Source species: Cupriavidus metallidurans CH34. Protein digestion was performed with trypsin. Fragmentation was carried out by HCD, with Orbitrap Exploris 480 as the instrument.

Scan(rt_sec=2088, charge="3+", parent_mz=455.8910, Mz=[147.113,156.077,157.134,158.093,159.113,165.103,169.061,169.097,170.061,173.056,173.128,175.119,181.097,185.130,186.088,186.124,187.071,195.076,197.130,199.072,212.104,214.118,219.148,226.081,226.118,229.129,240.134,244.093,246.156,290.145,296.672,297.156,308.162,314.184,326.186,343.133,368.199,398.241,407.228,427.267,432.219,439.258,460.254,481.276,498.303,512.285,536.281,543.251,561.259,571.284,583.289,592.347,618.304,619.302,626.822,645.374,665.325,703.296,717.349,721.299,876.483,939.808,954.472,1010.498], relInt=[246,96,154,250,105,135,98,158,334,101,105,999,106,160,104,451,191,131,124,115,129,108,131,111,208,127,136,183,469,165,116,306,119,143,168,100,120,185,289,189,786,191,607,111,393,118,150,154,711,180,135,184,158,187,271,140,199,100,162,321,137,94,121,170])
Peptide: (+57.02)-GAKIAFC(+57.02)EGEAR 0.60; alternatively GAK(+57.02)IAFC(+57.02)EGEAR 0.15
Observed mass: 1364.651 Da
Assignments for the leading candidate:
158.09 → a2
175.12 → y1
186.09 → b2
229.13 → y2-NH3
246.16 → y2
297.16 → b3-NH3
314.18 → b3
427.27 → b4
432.22 → y4
481.28 → b5-NH3
498.30 → b5
543.25 → y5-H2O
561.26 → y5
645.37 → b6
721.30 → y6